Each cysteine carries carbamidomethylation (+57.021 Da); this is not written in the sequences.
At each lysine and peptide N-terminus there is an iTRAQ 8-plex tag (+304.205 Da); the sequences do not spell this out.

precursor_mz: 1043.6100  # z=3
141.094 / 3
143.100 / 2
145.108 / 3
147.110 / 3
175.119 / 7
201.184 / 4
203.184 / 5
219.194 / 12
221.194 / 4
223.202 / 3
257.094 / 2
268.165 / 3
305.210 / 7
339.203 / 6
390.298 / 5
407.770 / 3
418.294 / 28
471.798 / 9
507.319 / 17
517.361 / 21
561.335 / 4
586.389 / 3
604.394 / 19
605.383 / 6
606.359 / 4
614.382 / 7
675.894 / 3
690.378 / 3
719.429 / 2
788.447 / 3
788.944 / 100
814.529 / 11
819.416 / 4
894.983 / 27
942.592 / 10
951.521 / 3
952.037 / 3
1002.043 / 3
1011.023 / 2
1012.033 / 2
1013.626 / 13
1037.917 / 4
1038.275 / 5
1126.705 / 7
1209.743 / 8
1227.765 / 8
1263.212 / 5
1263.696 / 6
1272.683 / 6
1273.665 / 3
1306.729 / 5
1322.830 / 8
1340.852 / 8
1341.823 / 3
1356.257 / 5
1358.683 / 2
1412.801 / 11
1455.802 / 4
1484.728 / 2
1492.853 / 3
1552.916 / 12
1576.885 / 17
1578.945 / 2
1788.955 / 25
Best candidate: IVSPLQALTIPDPEVKEEITTAR
Chance of being right: 99%
Modified residues: only the fixed ones | Elemental formula: C126[13C]14H238N34[15N]2O43 | Explained intensity: 72% | Bond coverage: 15 of 22 | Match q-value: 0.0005 | Protein match: Uncharacterized protein (PTTT1_LOCUS7211, A0A8J9S3D6) | Neutral mass: 3127.808 Da
Peak annotations: y11++ at 788.944, b1 at 418.294, y13++ at 894.983, y13 at 1788.955, b2 at 517.361, b3 at 604.394, y11 at 1576.885, b7 at 1013.626, b12 at 1552.916, b5 at 814.529, b6 at 942.592, b9 at 1227.765, b10-H2O at 1322.830, b9-H2O at 1209.743, b10 at 1340.852, b8 at 1126.705, y1 at 175.119, tag ion at 305.210, internal PLQ at 339.203, y20++ at 1263.212, y21++ at 1306.729, y22++ at 1356.257, a1 at 390.298, precursor-NH3+++ at 1037.917, y7 at 819.416, y5 at 561.335, y15++ at 1002.043, y9++ at 675.894, b3-H2O at 586.389, y6 at 690.378, y14++ at 951.521

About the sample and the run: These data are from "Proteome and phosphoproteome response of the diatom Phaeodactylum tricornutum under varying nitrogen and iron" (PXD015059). Taxonomy: Phaeodactylum tricornutum. Recorded for this sample: material: cells. enzyme=trypsin. What were the spectra measured on? LTQ Orbitrap Velos.